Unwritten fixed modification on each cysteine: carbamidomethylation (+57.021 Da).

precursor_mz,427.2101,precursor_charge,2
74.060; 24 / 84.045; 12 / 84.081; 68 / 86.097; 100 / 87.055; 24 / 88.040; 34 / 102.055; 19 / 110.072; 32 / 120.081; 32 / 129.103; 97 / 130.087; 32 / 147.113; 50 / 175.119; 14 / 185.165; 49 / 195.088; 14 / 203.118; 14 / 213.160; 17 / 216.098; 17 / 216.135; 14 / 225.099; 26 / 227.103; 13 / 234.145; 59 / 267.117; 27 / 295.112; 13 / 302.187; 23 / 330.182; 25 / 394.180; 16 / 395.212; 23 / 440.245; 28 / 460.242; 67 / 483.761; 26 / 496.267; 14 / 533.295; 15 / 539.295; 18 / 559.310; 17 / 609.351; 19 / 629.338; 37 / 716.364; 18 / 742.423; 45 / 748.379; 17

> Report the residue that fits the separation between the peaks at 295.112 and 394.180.
Between the peaks lies a gap of 99.068, matching valine (V), for which the residue mass is 99.068.

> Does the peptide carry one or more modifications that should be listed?
The answer is yes: oxidation on M1.

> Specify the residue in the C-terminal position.
Lysine, symbol K.

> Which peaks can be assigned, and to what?
* 147.113 = y1
* 234.145 = y2
* 460.242 = y4
* 559.310 = y5
* 295.112 = b2
* 394.180 = b3
* 129.103 = y1-18
* 130.087 = y1-17
* 216.135 = y2-18
* 330.182 = b3-64
* 267.117 = a2
* 395.212 = p-64(2+)
* 84.045 = imm. E-18
* 84.081 = imm. K-17
* 102.055 = imm. E
* 120.081 = imm. F

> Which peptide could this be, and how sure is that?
{"M[Oxidation]FVPESK": "99%"}

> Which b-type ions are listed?
b2 and b3.